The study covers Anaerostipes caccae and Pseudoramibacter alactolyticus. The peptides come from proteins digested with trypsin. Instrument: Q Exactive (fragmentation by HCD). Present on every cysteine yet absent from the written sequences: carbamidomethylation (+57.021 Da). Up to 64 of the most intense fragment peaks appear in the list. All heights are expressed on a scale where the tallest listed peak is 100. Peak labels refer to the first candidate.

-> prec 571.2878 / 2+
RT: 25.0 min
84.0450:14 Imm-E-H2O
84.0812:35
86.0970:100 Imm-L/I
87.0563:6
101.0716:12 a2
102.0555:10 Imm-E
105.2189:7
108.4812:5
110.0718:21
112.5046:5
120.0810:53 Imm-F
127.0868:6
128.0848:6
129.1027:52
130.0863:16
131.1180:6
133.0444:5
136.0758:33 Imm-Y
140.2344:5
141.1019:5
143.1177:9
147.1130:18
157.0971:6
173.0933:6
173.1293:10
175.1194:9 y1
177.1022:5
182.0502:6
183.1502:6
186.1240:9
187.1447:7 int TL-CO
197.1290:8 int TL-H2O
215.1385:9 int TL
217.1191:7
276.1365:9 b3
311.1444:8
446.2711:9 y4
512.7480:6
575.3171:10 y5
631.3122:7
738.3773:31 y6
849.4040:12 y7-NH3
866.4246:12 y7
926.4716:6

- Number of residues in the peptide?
  Its length is 10 residues.

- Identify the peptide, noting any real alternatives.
  AGFQYEGTLR - 99%

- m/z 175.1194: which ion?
  For m/z 175.1194, the assignment is y1: the last residue (R), charge 1+.